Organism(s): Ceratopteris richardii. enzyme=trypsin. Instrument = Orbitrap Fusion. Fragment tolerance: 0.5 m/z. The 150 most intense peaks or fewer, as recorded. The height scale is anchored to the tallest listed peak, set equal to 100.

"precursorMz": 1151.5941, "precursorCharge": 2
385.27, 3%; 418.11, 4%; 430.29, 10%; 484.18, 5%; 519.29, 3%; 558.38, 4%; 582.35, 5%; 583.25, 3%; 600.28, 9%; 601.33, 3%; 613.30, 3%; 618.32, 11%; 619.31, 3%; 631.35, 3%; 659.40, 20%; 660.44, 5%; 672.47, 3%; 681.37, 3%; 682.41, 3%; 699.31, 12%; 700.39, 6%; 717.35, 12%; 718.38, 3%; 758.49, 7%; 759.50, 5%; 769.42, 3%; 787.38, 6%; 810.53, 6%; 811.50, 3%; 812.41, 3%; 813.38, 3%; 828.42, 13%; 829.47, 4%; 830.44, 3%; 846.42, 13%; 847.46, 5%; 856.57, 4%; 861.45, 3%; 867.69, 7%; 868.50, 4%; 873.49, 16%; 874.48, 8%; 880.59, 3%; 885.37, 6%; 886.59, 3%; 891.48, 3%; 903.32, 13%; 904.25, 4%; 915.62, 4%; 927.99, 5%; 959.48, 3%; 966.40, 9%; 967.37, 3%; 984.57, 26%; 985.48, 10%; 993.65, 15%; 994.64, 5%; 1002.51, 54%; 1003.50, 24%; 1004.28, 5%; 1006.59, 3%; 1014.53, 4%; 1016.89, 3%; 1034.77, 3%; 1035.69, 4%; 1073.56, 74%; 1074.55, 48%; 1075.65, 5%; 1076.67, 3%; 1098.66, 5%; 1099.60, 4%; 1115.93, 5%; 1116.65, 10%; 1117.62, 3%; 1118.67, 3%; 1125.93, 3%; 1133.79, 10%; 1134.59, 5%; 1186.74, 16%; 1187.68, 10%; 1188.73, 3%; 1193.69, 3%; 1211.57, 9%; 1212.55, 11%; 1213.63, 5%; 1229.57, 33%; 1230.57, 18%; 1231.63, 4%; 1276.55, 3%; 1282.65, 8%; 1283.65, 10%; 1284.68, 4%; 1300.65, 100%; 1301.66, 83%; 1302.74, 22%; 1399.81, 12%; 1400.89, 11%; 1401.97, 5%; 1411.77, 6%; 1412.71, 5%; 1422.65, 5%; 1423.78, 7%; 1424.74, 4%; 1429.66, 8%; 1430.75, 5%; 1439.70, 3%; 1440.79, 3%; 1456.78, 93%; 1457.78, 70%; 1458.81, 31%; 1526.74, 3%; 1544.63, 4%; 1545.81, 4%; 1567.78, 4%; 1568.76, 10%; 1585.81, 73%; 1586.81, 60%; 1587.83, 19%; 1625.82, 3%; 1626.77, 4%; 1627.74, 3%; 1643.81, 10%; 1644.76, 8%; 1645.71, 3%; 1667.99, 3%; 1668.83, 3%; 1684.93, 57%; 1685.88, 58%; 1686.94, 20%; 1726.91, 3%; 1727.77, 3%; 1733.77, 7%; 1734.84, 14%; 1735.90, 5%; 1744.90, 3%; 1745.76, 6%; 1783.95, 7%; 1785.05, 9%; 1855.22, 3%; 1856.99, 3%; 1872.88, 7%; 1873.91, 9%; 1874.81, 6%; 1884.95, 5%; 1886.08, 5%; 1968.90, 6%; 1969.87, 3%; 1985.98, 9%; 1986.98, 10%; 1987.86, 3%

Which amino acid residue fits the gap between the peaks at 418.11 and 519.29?
With a residue mass of 101.05, threonine (T) matches the gap of 101.18.

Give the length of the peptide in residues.
Number of residues: 22.

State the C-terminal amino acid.
K, lysine.

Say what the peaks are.
430.29: y4; 558.38: y5; 659.40: y6; 758.49: y7; 873.49: y8; 1002.51: y9; 1073.56: y10; 1186.74: y11; 1300.65: y12; 1399.81: y13; 1456.78: y14; 1585.81: y15; 1684.93: y16; 1783.95: y17; 1884.95: y18; 418.11: b4; 519.29: b5; 618.32: b6; 717.35: b7; 846.42: b8; 903.32: b9; 1229.57: b12; 1429.66: b14; 1544.63: b15; 1643.81: b16; 1744.90: b17; 1872.88: b18; 1985.98: b19; 1567.78: y15-H2O; 1568.76: y15-NH3; 600.28: b6-H2O; 699.31: b7-H2O; 828.42: b8-H2O; 885.37: b9-H2O; 1211.57: b12-H2O; 1212.55: b12-NH3; 1526.74: b15-H2O; 1625.82: b16-H2O; 1626.77: b16-NH3; 1968.90: b19-NH3; 984.57: y9-H2O or b10-H2O; 1282.65: b13-H2O or y12-H2O; 1283.65: y12-NH3 or b13-NH3; 619.31: b6 13C; 660.44: y6 13C; 718.38: b7 13C; 759.50: y7 13C; 847.46: b8 13C; 874.48: y8 13C; 904.25: b9 13C; 1003.50: y9 13C; 1074.55: y10 13C; 1187.68: y11 13C; 1213.63: b12-NH3 13C; 1230.57: b12 13C; 1301.66: y12 13C; 1400.89: y13 13C; 1430.75: b14 13C; 1457.78: y14 13C; 1545.81: b15 13C; 1586.81: y15 13C; 1627.74: b16-NH3 13C; 1644.76: b16 13C; 1685.88: y16 13C; 1785.05: y17 13C; 1873.91: b18 13C; 1886.08: y18 13C; 1969.87: b19-NH3 13C; 1986.98: b19 13C

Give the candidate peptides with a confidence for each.
SQSDTVVEGVNIAEDVTQLIGK (prob. 0.99)

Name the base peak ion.
m/z 1300.65 = y12; the last 12 residues (NIAEDVTQLIGK), charge 1+.

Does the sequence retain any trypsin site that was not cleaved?
The peptide contains none.

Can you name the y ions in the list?
y4, y5, y6, y7, y8, y9, y10, y11, y12, y13, y14, y15, y16, y17 and y18.